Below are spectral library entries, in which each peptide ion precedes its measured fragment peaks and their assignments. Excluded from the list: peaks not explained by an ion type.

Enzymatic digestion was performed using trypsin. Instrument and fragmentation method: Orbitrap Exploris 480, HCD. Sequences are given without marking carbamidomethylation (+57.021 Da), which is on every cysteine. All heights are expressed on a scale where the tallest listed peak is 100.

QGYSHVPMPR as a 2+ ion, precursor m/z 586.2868
101.071	20	a1
110.071	11	immonium H
136.076	35	immonium Y
158.092	6	a2
168.075	8	b2-18
175.119	41	y1
186.087	10	b2
221.091	7	int GY
255.144	9	y2-17
272.168	9	y2
349.150	14	b3
500.264	100	y4
555.234	6	b5-18
556.215	27	b5-17
577.280	52	p-18^2+
577.774	82	p-17^2+
599.332	29	y5
655.282	21	b6-17
672.301	9	b6
736.389	15	y6
823.415	22	y7
986.481	8	y8
Probability: 99%

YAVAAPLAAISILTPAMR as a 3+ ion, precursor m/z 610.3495
136.076	52	immonium Y
175.119	64	y1
207.112	24	a2
229.118	83	y4-17^2+
235.108	43	b2
353.217	20	int AAPL
476.249	15	b5
575.296	71	y5
686.388	13	b7
688.381	100	y6
757.419	30	b8
801.466	29	y7
828.458	16	b9
888.499	79	y8
1001.591	22	y9
1010.556	17	b11-18
Probability: 95%
Alternative assignments: YALAAPVAAISILTPAMR, probability 5%

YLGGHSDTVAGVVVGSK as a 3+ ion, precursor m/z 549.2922
110.071	28	immonium H
129.102	23	y1-18
136.075	100	immonium Y
147.112	14	y1
234.145	6	y2
249.159	45	a2
252.109	7	int GGH
277.153	9	b2
291.165	22	y3
390.234	25	y4
489.302	24	y5
645.393	40	y7
676.355	7	y15-18^2+
685.357	17	y15^2+
716.430	48	y8
813.345	15	b8-18
831.361	28	b8
912.425	8	b9-18
930.431	11	b9
1118.604	7	y12
Probability: 99%

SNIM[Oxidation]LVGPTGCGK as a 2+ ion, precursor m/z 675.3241
129.102	15	y1-18
147.113	8	y1
202.082	96	b2
204.134	14	y2
233.131	7	int IM[Oxidation]-28
261.126	29	int IM[Oxidation]
298.138	7	b3-17
315.165	42	b3
360.194	10	int M[Oxidation]LV
364.165	8	y3
374.212	10	int IM[Oxidation]L
421.186	14	y4
445.174	12	b4-17
462.201	48	b4
511.288	8	b5-64
547.290	13	a5
558.262	12	b5-17
574.795	8	y11^2+
575.285	40	b5
619.287	47	y6
643.331	14	p-64^2+
658.293	22	y7-18
659.276	16	y7-17
775.375	100	y8
888.458	79	y9
971.494	21	y10-64
1035.494	57	y10
1148.571	11	y11
Probability: 90%

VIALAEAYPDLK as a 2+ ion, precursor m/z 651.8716
102.055	7	immonium E
129.102	23	y1-18
136.076	68	immonium Y
147.112	18	y1
185.164	100	a2
213.159	71	b2
256.165	8	int ALA
260.196	14	y2
284.196	62	b3
472.276	56	y4
635.338	21	y5
706.375	22	y6
835.419	36	y7
906.454	70	y8
1019.542	26	y9
1090.576	73	y10
Probability: 99%

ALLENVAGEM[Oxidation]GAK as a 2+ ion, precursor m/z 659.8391
129.102	18	y1-18
130.087	5	y1-17
147.113	14	y1
157.133	55	a2
185.128	70	b2
215.139	21	int LE-28
243.133	21	int LE
275.170	6	y3
298.212	24	b3
357.176	14	int LEN
422.206	8	y4
427.257	7	b4
524.274	11	b5-17
541.302	6	b5
544.274	10	y6-64
567.774	5	y11^2+
608.270	46	y6
615.308	26	y12-18^2+
623.340	6	b6-17
640.370	10	b6
679.306	100	y7
778.376	27	y8
892.417	59	y9
957.464	16	y10-64
1003.453	7	y10-18
1004.456	8	y10-18 isotope
1021.461	50	y10
1070.548	9	y11-64
1134.548	27	y11
Probability: 99%